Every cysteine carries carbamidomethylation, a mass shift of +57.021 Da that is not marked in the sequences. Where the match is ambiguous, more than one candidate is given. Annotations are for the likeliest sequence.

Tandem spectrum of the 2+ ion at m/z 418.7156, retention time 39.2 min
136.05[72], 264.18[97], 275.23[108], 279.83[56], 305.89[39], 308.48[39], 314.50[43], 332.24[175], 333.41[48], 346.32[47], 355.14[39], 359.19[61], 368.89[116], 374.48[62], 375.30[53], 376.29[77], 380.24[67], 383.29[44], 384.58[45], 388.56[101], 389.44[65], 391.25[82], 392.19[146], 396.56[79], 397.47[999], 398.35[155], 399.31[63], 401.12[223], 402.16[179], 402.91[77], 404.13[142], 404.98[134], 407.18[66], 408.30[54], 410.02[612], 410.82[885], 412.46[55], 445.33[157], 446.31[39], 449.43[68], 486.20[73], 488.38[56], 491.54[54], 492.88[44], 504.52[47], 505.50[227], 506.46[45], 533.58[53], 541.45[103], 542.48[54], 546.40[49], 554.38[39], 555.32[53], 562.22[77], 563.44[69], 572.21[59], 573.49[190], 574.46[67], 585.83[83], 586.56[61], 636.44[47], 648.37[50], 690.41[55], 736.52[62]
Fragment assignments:
275.23 y3 +GAK
332.24 y4 +G
445.33 y5 +I
573.49 y6 +Q
736.52 y7 +Y
368.89 y7²⁺
264.18 b2 +[Carbamyl]-GY
392.19 b3 +Q
562.22 b5 +IG
690.41 b7 +GA
410.02 precursor-H2O²⁺
136.05 imm Y
446.31 y5 13C
574.46 y6 13C
Best hit: [Carbamyl]-GYQIGGAK
Conf.: fairly confident, 85%
Elemental formula: C36H57N11O12; Matched intensity: 27%; Bonds covered: 6 of 7; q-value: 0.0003; Species: Bacillus subtilis; Observed mass: 835.417 Da

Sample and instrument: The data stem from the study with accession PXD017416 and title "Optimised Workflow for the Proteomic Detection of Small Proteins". The biological material was derived from Bacillus subtilis subsp. subtilis str. 168. Sample conditions: strain: 168 trp+; material: cells; extract: Lys-C digest; method: LTQ Orbitrap Elite, CID. Precursors were fragmented using CID. Fragment tolerance: 0.5 m/z.